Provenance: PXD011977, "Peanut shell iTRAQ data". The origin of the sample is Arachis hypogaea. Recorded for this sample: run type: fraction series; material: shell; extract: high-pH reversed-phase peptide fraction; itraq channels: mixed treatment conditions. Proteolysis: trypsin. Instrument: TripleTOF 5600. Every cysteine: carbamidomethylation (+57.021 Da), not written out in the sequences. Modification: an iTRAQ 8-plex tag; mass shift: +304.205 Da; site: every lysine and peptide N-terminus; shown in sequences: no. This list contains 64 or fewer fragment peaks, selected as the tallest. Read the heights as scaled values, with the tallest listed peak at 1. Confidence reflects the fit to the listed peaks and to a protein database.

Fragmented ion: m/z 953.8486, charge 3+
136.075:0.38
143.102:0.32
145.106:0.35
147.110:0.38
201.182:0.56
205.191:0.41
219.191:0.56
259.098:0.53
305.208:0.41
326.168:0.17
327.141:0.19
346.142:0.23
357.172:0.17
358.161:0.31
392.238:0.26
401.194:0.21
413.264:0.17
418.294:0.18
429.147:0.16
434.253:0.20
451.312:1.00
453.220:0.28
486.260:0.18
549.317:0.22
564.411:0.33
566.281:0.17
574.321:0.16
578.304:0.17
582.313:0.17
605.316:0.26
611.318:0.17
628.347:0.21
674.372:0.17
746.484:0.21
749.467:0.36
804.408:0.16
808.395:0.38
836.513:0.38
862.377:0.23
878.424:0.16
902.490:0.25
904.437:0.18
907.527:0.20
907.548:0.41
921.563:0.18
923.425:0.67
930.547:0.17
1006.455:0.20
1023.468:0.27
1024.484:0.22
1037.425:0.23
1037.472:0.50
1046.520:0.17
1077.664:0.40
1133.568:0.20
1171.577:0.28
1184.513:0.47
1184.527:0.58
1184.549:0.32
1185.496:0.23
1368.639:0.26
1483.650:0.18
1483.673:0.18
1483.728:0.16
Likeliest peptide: SGETEDNFIADLSVGLASGQIK (prob. 99%)
PTMs: only the fixed ones; Chemical formula: C110[13C]14H203N31[15N]2O43; Calculated mass: 2858.5123 Da; Precursor error: +4.1 ppm; Neutral mass: 2858.524 Da
Explained peaks: b1 (392.238), y1 (451.312), y2 (564.411), b3 (578.304), b5 (808.395), y5 (836.513), y6 (907.548), b6 (923.425), b7 (1037.472), y8 (1077.664), b8 (1184.527), b10 (1368.639), b11 (1483.673)